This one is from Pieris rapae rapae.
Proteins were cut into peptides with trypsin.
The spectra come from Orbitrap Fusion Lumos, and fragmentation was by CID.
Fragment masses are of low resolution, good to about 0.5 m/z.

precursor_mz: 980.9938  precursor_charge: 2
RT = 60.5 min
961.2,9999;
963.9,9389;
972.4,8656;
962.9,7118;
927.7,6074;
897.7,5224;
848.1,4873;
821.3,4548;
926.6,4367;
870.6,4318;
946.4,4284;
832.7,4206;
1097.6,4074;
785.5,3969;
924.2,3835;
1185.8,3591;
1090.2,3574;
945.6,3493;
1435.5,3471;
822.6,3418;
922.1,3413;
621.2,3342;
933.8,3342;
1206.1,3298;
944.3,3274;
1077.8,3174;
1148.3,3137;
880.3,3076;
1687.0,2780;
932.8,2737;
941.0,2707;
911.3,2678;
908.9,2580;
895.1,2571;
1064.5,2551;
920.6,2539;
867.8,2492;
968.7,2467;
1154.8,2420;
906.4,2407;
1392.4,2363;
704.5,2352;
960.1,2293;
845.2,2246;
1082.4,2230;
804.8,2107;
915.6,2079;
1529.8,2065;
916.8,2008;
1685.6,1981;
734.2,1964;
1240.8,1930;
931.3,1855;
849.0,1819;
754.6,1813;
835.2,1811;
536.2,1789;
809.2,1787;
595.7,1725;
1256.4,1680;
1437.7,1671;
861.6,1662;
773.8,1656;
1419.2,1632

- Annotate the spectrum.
  821.3 (y7) | 832.7 (y14^2) | 1435.5 (y12) | 621.2 (y5) | 915.6 (y16-H2O^2) | 1685.6 (b15) | 734.2 (y6) | 931.3 (y8-H2O)

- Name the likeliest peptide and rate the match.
  IAIDLNDKEQSLETDTR, 0.98

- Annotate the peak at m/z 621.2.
  The ion y5 accounts for m/z 621.2: the last 5 residues (ETDTR), charge 1+.

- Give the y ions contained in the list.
  y5, y6, y7, y12 and y14.

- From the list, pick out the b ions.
  b15.